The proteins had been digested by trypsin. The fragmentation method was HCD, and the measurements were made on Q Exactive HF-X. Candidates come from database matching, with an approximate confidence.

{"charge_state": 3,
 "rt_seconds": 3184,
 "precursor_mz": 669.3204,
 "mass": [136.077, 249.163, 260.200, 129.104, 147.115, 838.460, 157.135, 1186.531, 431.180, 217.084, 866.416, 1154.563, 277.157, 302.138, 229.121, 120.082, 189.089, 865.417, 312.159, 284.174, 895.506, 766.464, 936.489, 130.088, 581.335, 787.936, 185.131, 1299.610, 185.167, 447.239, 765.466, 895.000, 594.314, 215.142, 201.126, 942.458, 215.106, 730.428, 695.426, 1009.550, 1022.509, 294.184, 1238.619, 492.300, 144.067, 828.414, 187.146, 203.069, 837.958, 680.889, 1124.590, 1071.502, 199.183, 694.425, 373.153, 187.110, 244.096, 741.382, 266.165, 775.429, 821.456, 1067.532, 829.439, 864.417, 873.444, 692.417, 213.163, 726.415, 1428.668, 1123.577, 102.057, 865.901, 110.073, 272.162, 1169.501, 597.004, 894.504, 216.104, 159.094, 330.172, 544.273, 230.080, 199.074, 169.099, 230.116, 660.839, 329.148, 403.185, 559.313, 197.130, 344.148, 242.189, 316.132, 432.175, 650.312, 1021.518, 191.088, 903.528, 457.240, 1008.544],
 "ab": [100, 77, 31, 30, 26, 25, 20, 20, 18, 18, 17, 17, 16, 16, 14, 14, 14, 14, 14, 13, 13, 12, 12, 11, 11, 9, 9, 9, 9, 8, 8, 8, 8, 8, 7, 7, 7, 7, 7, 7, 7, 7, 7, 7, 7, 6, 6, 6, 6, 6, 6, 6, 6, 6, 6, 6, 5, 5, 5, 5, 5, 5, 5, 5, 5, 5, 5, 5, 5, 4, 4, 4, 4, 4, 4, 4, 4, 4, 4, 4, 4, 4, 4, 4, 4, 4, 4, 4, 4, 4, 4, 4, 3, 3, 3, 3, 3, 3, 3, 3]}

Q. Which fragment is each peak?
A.
147.115	y1+ +K
284.174	y2+ +H
447.239	y3+ +Y
594.314	y4+ +F
741.382	y5+ +F
828.414	y6+ +S
942.458	y7+ +N
1071.502	y8+ +E
1186.531	y9+ +D
1299.610	y10+ +I
650.312	y10++
1428.668	y11+ +E
277.157	b2+ +YL
129.104	y1-H2O+
130.088	y1-NH3+
266.165	y2-H2O+
1169.501	y9-NH3+
249.163	a2+
302.138	int(SDV)
344.148	int(DVE)
431.180	int(SDVE)
102.057	Imm-E
110.073	Imm-H
120.082	Imm-F
136.077	Imm-Y

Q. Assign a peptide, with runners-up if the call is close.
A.
1) YLSDVEIDENSFFYHK | 99%
Likely co-fragmented peptide: AISMDETVGFIR (2+), giving b2+ 185.131, b3+ 272.162, y4+ 492.300, y6+ 692.417, y7+ 821.456, y8+ 936.489, y9+ 1067.532, y10+ 1154.563